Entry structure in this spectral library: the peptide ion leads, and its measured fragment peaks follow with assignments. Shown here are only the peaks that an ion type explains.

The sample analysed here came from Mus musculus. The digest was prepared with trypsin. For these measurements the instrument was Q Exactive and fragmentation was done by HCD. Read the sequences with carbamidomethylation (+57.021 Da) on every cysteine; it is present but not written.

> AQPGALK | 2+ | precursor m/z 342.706
70.066 | 57 = imm. P
84.045 | 25 = imm. Q-NH3
84.081 | 46 = imm. K-NH3
86.097 | 89 = imm. L/I
101.071 | 4 = imm. Q
129.102 | 40 = y1-H2O
130.086 | 15 = y1-NH3
147.113 | 23 = y1
172.108 | 9 = a2
183.076 | 69 = b2-NH3
200.102 | 51 = b2
226.118 | 85 = int(PGA)
242.150 | 5 = int(GAL)
242.187 | 4 = y2-H2O
243.156 | 19 = y5 2+
260.197 | 23 = y2
331.233 | 10 = y3
339.202 | 31 = int(PGAL)
388.255 | 20 = y4
485.307 | 100 = y5
Chance of being right: 95%